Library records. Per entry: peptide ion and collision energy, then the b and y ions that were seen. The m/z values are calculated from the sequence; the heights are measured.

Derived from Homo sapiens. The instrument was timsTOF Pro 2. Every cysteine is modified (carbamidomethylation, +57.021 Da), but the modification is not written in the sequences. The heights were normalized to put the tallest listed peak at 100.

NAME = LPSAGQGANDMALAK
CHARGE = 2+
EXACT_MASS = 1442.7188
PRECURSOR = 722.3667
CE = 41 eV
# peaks
331.234[64] y3,
369.213[96] b4,
533.312[22] y5,
682.352[58] b8,
762.381[88] y7,
890.440[25] y9,
911.422[44] b10,
1018.499[31] y10,
1075.520[100] y11

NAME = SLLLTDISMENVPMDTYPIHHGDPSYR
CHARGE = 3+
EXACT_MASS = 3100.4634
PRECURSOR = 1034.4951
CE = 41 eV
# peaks
314.207[70] b3,
427.292[57] b4,
522.267[57] y4,
589.789[95] y10(2+),
637.294[49] y5,
643.366[39] b6,
694.315[35] y6,
756.450[32] b7,
831.374[68] y7,
843.482[69] b8,
893.404[89] y15(2+),
942.939[58] y16(2+),
968.433[41] y8,
999.960[36] y17(2+),
1064.481[51] y18(2+),
1130.001[27] y19(2+),
1173.518[79] y20(2+),
1178.570[20] y10,
1230.060[43] y21(2+),
1316.677[56] b12,
1338.097[100] y23(2+),
1339.135[55] b24(2+),
1659.797[49] b15

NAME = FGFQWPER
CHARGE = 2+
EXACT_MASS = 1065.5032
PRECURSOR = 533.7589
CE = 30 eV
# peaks
401.214[86] y3,
587.294[17] y4,
715.352[59] y5,
862.421[100] y6,
919.442[58] y7

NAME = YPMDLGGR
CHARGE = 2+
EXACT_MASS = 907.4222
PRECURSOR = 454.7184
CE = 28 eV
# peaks
289.162[31] y3,
402.246[50] y4,
517.273[66] y5,
648.313[100] y6,
745.366[15] y7

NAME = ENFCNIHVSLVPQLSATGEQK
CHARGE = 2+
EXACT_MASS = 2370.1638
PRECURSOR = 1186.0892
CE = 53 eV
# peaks
275.171[100] y2,
562.283[83] y5,
915.378[49] b7,
1014.446[65] b8,
1058.548[47] y10,
1214.562[70] b10,
1313.631[52] b11,
1357.732[96] y13

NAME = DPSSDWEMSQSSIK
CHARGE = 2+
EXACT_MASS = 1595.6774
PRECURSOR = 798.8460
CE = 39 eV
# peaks
260.197[100] y2,
300.119[54] b3,
387.151[54] b4,
434.261[39] y4,
502.178[62] b5,
562.320[39] y5,
649.352[54] y6,
688.257[39] b6,
780.392[42] y7,
817.300[16] b7,
909.435[49] y8,
948.340[29] b8,
1035.372[56] b9,
1095.514[55] y9,
1210.541[35] y10,
1297.573[68] y11,
1384.605[23] y12,
1481.658[10] y13

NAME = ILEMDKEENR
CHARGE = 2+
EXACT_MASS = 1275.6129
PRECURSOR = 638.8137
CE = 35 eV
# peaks
227.175[67] b2,
289.162[42] y2,
356.218[40] b3,
547.247[43] y4,
675.342[37] y5,
790.369[92] y6,
859.423[25] b7,
921.409[85] y7,
988.466[31] b8,
1050.452[100] y8,
1163.536[49] y9

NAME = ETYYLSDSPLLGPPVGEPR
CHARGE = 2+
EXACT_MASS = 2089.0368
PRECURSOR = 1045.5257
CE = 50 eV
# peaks
272.172[53] y2,
394.161[48] b3,
557.224[40] b4,
654.357[25] y6,
670.308[35] b5,
751.410[100] y7,
757.340[27] b6,
808.431[48] y8,
921.515[30] y9,
1034.599[12] y10,
1169.536[52] b10,
1218.684[37] y12,
1339.642[5] b12,
1420.743[6] y14

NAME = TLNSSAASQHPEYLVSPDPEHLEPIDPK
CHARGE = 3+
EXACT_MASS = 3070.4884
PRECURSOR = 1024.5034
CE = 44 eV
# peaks
244.166[66] y2,
587.809[100] y10(2+),
737.365[59] y13(2+),
997.470[53] b10,
1414.672[41] b26(2+),
1429.186[58] y26(2+)

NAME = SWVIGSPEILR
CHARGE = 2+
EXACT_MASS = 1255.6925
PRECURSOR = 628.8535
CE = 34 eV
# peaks
274.119[66] b2,
373.187[54] b3,
401.287[54] y3,
630.325[69] b6,
714.414[61] y6,
771.436[100] y7,
884.520[36] y8,
983.588[61] y9